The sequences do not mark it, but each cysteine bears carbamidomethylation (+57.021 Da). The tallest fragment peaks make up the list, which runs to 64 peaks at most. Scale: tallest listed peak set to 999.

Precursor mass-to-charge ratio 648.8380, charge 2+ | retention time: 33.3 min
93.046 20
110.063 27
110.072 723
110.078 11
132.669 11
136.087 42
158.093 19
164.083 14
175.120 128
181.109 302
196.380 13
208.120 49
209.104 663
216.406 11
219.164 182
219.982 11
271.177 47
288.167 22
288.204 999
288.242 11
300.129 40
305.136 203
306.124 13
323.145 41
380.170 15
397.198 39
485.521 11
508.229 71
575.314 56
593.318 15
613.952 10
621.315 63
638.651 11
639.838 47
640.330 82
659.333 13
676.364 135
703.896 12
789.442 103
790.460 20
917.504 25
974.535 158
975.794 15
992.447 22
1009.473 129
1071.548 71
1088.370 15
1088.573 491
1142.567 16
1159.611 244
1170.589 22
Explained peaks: 175.120 (y1 +R), 288.204 (y2 +L), 575.314 (y5 +TAD), 676.364 (y6 +T), 789.442 (y7 +I), 917.504 (y8 +Q), 974.535 (y9 +G), 1088.573 (y10 +N), 1159.611 (y11 +A), 209.104 (b2 +HA), 323.145 (b3 +N), 380.170 (b4 +G), 508.229 (b5 +Q), 621.315 (b6 +I), 1009.473 (b10), 158.093 (y1-17), 271.177 (y2-17), 659.333 (y6-17), 1071.548 (y10-17), 1142.567 (y11-17), 305.136 (b3-18), 306.124 (b3-17), 992.447 (b10-17), 181.109 (a2), 593.318 (a6), 639.838 (p-18^2+), 640.330 (p-17^2+), 300.129 (internal NGQ), 110.072 (imm(H))
Matches: {"HANGQITTADLR": "99%"}
PTMs: none | Molecular formula: C53H89N19O19 | Calculated monoisotopic mass: 1295.6582 Da | Explained intensity: 89% | Backbone bonds with an ion: 9 of 11 | Residues the ladder does not order: T8-D10

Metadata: The sample derives from Drosophila melanogaster. Sample details: material: flight muscle. For digestion, trypsin was used. Instrument and fragmentation method: Q Exactive HF, HCD.